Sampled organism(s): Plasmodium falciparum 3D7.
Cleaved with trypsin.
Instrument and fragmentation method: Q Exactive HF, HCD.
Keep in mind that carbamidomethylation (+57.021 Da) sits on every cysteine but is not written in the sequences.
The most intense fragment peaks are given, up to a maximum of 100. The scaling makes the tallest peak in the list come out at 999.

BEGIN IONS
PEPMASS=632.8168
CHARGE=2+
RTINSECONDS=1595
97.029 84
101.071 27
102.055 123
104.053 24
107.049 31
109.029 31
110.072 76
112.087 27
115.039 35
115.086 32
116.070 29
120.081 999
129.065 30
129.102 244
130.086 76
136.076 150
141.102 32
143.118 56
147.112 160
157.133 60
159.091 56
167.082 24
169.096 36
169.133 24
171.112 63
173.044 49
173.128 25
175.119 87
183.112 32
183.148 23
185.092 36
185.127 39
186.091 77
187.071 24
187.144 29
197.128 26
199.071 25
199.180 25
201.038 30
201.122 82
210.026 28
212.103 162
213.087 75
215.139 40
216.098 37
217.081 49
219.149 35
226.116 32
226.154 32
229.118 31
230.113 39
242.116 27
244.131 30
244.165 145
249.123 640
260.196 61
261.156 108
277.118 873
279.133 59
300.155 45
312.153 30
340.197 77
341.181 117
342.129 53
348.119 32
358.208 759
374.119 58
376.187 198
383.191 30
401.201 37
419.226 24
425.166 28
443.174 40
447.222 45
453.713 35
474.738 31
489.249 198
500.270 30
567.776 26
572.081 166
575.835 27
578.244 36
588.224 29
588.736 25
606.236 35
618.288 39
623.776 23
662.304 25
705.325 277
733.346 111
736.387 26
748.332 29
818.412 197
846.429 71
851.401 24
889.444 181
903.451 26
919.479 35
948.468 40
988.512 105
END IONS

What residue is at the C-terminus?
K = lysine.

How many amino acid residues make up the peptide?
11 amino acid residues.

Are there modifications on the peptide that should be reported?
The answer is no.

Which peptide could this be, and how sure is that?
FEVAISEMPNK (high)

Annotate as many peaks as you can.
- 120.08: imm F
- 277.12: b2
- 358.21: y3
- 249.12: a2
- 705.33: y6
- 129.10: y1-H2O
- 376.19: b3
- 489.25: y4
- 818.41: y7
- 889.44: y8
- 212.10: internal PN
- 147.11: y1
- 102.06: imm E
- 341.18: y3-NH3
- 261.16: y2
- 988.51: y9
- 201.12: internal IS
- 340.20: y3-H2O
- 130.09: y1-NH3
- 171.11: internal VA
- 157.13: internal AI-CO
- 143.12: internal VA-CO
- 217.08: internal SE
- 300.16: internal EVA
- 447.22: b4
- 618.29: y5
- 185.13: internal AI
- 401.20: internal AISE
- 183.11: internal IS-H2O
- 229.12: internal EV
- 244.13: y2-NH3
- 199.07: internal SE-H2O
- 173.13: internal IS-CO
- 104.05: imm M
- 419.23: a4

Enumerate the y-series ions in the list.
y1, y2, y3, y4, y5, y6, y7, y8 and y9.

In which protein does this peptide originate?
RNA helicase (PF3D7_0209800, Q9TY94), residues 438 to 448.

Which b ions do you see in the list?
b2, b3 and b4.

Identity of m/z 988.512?
Peak m/z 988.512 -> y9: the last 9 residues (VAISEMPNK), charge 1+.